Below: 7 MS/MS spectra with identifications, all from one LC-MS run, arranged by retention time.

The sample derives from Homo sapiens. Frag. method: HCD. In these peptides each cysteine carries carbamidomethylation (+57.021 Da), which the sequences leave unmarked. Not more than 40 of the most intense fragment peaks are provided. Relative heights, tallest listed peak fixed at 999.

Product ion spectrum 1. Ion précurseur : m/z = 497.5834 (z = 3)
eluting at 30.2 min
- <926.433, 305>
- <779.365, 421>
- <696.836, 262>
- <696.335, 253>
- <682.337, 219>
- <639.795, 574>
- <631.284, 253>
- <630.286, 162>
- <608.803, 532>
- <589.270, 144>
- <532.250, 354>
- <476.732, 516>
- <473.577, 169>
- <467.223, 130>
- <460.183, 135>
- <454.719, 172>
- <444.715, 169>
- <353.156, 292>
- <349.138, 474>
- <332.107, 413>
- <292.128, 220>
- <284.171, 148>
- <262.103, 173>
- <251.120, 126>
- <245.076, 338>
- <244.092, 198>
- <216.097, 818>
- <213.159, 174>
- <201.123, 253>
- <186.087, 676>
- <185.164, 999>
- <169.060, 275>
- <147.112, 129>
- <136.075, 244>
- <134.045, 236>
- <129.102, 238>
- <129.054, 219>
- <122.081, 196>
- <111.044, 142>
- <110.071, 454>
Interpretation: VITNHFGSTYSHK
Chance of being right: 99%
Fragment matches:
110.07: imm(H)
129.10: y1-H2O
136.08: imm(Y)
147.11: y1
185.16: a2
213.16: b2
284.17: y2
292.13: internal FGS
353.16: internal TNH
454.72: y8-H2O(2+)
532.25: y9(2+)
589.27: y10(2+)
631.28: y11-NH3(2+)
639.80: y11(2+)
696.34: y12(2+)
696.84: y12(2+)+i
779.37: y7
926.43: y8

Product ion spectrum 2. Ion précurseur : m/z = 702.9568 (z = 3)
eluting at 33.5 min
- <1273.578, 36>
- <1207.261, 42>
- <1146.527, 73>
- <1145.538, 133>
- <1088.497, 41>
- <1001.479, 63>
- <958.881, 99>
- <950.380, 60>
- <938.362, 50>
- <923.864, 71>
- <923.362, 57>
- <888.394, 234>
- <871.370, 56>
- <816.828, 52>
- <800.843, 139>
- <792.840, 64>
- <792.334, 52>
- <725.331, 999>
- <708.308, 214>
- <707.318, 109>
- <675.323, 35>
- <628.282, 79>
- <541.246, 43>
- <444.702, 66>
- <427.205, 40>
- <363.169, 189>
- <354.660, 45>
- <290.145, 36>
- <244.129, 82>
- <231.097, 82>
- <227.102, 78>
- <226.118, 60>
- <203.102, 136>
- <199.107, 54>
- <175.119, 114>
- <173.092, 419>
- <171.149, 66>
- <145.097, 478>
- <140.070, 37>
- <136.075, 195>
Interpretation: AAGSCPECQ(deam)GSLYPSNHDR
Chance of being right: 85%
Alternative assignments: AAGSCPECQGSLYPSNHDR selected as M+1, 10%
The extra dalton could be deamidation or an isotope peak.
Fragment matches (best match):
136.08: imm(Y)
175.12: y1
199.11: internal PE-CO
227.10: internal PE
290.15: y2
354.66: y6-NH3(2+)
363.17: y6(2+)
427.21: y3
444.70: y7(2+)
541.25: y4
628.28: y5
707.32: y6-H2O
708.31: y6-NH3
725.33: y6
871.37: y7-NH3
888.39: y7
1001.48: y8
1145.54: y10

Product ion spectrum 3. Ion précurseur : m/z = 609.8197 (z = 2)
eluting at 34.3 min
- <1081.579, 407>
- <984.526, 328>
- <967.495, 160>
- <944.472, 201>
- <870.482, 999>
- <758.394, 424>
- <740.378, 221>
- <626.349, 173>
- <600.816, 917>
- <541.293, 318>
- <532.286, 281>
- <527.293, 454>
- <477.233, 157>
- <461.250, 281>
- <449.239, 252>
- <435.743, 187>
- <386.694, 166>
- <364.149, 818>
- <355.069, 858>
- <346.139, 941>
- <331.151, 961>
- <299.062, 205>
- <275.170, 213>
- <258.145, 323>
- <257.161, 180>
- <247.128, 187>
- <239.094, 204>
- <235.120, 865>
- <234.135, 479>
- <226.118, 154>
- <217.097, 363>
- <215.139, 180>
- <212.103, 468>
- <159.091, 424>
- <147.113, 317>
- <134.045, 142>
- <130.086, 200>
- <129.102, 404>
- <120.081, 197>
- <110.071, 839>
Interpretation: HPNPQIAWQK
Chance of being right: 99%
Fragment matches:
110.07: imm(H)
129.10: y1-H2O
130.09: y1-NH3
147.11: y1
159.09: imm(W)
212.10: internal PN
226.12: internal PQ
235.12: b2
257.16: y2-H2O
258.15: y2-NH3
275.17: y2
331.15: b3-H2O
435.74: y7(2+)
461.25: y3
532.29: y4
541.29: y9(2+)
600.82: p-H2O(2+)
740.38: b7-H2O
758.39: b7
870.48: y7
944.47: b8
967.50: y8-NH3
984.53: y8
1081.58: y9

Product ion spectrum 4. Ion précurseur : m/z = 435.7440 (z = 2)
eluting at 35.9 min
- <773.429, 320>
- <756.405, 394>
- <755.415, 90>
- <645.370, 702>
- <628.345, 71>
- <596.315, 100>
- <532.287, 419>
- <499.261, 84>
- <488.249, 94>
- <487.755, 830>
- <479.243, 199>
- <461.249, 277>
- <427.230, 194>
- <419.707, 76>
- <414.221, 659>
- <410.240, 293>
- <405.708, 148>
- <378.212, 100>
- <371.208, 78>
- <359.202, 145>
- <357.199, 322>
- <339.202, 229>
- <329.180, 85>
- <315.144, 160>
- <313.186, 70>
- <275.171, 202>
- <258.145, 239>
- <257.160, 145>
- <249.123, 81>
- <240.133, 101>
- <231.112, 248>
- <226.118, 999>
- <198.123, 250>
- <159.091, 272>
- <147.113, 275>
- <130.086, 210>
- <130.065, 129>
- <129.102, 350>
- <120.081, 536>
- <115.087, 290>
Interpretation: PQIAWQK
Chance of being right: 99%
Fragment matches:
129.10: y1-H2O
130.09: y1-NH3
147.11: y1
159.09: imm(W)
198.12: a2
226.12: b2
257.16: y2-H2O
258.15: y2-NH3
275.17: y2
313.19: internal QIA
315.14: internal WQ
339.20: b3
371.21: internal IAW
410.24: b4
427.23: p-NH3(2+)
461.25: y3
499.26: internal QIAW
532.29: y4
596.32: b5
628.35: y5-NH3
645.37: y5
756.41: y6-NH3
773.43: y6

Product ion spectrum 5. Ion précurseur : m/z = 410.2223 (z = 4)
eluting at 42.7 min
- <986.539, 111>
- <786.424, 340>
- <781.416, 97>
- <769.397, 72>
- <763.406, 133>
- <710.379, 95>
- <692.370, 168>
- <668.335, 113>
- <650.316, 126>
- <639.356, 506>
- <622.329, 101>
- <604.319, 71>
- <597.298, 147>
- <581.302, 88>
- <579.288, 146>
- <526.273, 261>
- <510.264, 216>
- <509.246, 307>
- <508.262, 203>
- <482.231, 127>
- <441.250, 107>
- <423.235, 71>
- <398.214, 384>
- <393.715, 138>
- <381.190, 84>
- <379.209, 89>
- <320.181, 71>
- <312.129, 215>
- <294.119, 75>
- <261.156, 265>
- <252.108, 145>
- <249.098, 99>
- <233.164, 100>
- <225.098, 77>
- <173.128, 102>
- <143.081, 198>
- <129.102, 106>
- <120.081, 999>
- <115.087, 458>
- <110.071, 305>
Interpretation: AASSHVVSLFLQHNK
Chance of being right: 99%
Fragment matches:
110.07: imm(H)
115.09: a2
120.08: imm(F)
129.10: y1-H2O
143.08: b2
225.10: internal SH
252.11: internal HN
261.16: y2
294.12: internal SSH-H2O
312.13: internal SSH
320.18: y5(2+)
379.21: internal LQH
381.19: y3-NH3
393.72: y6(2+)
398.21: y3
423.24: internal SHVV
441.25: y11(3+)
508.26: y4-H2O
509.25: y4-NH3
526.27: y4
622.33: y5-NH3
639.36: y5
769.40: y6-NH3
786.42: y6
986.54: y8

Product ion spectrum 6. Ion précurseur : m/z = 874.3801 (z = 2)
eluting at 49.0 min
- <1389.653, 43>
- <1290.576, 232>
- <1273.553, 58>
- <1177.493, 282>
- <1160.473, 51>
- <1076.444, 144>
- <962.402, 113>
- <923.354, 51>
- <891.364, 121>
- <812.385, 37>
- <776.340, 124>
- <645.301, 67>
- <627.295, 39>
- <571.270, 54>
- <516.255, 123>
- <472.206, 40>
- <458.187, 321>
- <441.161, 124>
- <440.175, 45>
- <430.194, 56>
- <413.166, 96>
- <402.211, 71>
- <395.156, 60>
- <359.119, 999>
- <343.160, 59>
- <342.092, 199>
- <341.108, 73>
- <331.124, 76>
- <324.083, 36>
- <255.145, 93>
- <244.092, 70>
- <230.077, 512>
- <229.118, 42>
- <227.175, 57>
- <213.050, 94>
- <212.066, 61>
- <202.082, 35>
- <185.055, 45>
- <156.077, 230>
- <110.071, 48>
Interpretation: DNEVLTNADMENFVH
Chance of being right: 99%
Fragment matches:
110.07: imm(H)
156.08: y1
202.08: a2
212.07: b2-H2O
213.05: b2-NH3
229.12: internal EV
230.08: b2
244.09: internal NE
255.15: y2
331.12: a3
341.11: b3-H2O
342.09: b3-NH3
343.16: internal NEV
359.12: b3
402.21: y3
430.19: a4
440.18: b4-H2O
441.16: b4-NH3
458.19: b4
516.26: y4
571.27: b5
645.30: y5
776.34: y6
891.36: y7
962.40: y8
1076.44: y9
1160.47: y10-NH3
1177.49: y10
1273.55: y11-NH3
1290.58: y11
1389.65: y12

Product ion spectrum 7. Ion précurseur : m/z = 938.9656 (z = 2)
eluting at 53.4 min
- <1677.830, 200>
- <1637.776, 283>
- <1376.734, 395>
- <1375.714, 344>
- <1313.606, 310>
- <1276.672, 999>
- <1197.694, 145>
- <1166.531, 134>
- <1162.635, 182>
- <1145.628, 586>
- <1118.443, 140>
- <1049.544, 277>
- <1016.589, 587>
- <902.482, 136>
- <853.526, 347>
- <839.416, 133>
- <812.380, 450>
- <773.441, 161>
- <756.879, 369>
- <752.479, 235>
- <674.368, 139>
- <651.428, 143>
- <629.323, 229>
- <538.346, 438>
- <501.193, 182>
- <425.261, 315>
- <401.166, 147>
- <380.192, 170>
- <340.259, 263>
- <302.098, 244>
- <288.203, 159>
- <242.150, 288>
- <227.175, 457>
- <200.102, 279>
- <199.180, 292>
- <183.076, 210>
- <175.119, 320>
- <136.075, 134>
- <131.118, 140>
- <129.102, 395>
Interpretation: AQDGEVMEYTTILHLR selected as M+1
Chance of being right: 90%
Fragment matches:
136.08: imm(Y)
175.12: y1
183.08: b2-NH3
199.18: internal IL-CO
200.10: b2
227.18: internal IL
288.20: y2
302.10: internal DGE
401.17: internal DGEV
425.26: y3
501.19: b5
538.35: y4
651.43: y5
752.48: y6
853.53: y7
1016.59: y8
1145.63: y9
1276.67: y10